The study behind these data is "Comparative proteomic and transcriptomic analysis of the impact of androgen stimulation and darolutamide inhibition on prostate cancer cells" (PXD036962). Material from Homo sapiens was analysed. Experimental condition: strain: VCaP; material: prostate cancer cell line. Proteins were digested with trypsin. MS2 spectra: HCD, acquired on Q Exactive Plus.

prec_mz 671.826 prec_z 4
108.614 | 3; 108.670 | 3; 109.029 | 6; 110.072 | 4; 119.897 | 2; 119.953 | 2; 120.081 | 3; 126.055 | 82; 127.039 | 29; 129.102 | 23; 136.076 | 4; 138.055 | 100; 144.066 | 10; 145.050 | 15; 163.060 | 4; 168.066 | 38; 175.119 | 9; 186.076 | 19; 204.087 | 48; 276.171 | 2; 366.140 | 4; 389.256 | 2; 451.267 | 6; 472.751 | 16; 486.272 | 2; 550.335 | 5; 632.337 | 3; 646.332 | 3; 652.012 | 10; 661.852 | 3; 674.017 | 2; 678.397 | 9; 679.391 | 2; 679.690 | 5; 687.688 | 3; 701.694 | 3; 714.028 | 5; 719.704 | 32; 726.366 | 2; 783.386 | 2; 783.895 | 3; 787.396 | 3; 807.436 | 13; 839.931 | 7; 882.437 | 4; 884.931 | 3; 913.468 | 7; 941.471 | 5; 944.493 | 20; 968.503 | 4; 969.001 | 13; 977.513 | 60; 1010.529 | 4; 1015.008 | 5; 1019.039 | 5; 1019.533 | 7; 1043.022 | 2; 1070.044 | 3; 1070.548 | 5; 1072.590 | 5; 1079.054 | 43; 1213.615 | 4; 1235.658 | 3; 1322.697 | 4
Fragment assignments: 175.119 (y1); 451.267 (y3); 550.335 (y4); 678.397 (y5); 807.436 (y6); 944.493 (y7); 472.751 (y7++); 1072.590 (y8); 1235.658 (y9); 1322.697 (y10); 661.852 (y10++); 726.366 (y11++); 783.386 (y12++); 839.931 (y13++); 913.468 (y14++); 276.171 (b2); 389.256 (b3); 632.337 (b5); 882.437 (b7); 1010.529 (b8); 486.272 (b4-NH3); 138.055 (HexNAc fragment); 144.066 (HexNAc fragment); 168.066 (HexNAc-2H2O); 186.076 (HexNAc-H2O); 204.087 (HexNAc); 366.140 (HexHexNAc); 652.012 (Y0+++); 719.704 (Y1+++); 787.396 (Y2+++); 977.513 (Y0++); 1079.054 (Y1++); 110.072 (Imm-H); 120.081 (Imm-F); 136.076 (Imm-Y); 783.895 (y12++ isotope)
Ranked matches: {"KFLN(+730.26)ESYKHEQVYIR": 0.90}
Modified residues: an N-glycan of composition HexNAc2Hex2 on N4; Intensity explained: 67%; Bond coverage: 13 of 14; Source protein: Prostatic acid phosphatase (ACP3, P15309); Taxon: Homo sapiens; Residues whose order the peaks leave open: Y13-I14